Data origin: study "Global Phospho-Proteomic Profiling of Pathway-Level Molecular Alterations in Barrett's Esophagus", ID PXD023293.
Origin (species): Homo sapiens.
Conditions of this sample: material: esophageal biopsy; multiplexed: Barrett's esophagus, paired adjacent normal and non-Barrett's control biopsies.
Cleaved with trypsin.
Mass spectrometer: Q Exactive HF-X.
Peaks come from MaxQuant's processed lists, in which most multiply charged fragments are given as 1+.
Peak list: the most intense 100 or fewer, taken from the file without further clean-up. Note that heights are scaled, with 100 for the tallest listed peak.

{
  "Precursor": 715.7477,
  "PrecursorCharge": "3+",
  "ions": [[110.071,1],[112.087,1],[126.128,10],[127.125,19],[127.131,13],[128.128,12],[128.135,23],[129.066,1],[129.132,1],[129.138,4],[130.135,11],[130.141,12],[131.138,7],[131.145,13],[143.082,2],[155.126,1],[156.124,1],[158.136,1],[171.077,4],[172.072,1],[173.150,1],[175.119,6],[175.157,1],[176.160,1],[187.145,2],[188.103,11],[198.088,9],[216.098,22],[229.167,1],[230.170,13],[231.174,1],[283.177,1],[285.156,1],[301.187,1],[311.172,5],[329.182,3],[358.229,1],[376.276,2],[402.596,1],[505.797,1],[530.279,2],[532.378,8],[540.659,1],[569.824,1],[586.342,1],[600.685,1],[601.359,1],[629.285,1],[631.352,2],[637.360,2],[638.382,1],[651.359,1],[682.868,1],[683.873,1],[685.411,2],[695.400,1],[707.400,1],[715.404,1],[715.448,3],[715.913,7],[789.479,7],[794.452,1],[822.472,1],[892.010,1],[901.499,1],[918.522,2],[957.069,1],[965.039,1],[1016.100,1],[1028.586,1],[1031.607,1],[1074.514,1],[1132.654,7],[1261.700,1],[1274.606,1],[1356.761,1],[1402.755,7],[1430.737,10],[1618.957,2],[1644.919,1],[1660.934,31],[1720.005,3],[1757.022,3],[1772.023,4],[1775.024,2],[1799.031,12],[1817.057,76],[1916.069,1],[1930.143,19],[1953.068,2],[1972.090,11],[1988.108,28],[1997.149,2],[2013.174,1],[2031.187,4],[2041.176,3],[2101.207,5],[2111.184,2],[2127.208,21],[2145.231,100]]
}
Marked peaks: 175.119 (y1) | 532.378 (y2) | 789.479 (y4) | 918.522 (y5) | 1031.607 (y6) | 1132.654 (y7) | 1261.700 (y8) | 631.352 (y8^2) | 1618.957 (y9) | 1720.005 (y10) | 1817.057 (y11) | 1930.143 (y12) | 2031.187 (y13) | 1016.100 (y13^2) | 216.098 (b2) | 329.182 (b3) | 1356.761 (b10) | 901.499 (y5-NH3) | 1799.031 (y11-H2O) | 957.069 (y12-NH3^2) | 2013.174 (y13-H2O) | 198.088 (b2-H2O) | 311.172 (b3-H2O) | 188.103 (a2) | 301.187 (a3) | 2145.231 (precursor) | 685.411 (PTK[TMT6plex]E internal) | 112.087 (immonium R-NH3) | 230.170 (tag ion) | 126.128 (tag reporter) | 127.125 (tag reporter) | 127.131 (tag reporter) | 128.128 (tag reporter) | 128.135 (tag reporter) | 129.132 (tag reporter) | 129.138 (tag reporter) | 130.135 (tag reporter) | 130.141 (tag reporter) | 131.138 (tag reporter) | 131.145 (tag reporter) | 231.174 (tag ion iso1)
Potential peptides:
1) NTLPTK[TMT6plex]ETIEQEK[TMT6plex]R [0.99]
Explained intensity: 70% | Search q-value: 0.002 | From protein: Thymosin beta-10 (TMSB10, P63313) | Protein's organism: Homo sapiens | Residues the ladder does not order: Q11-E12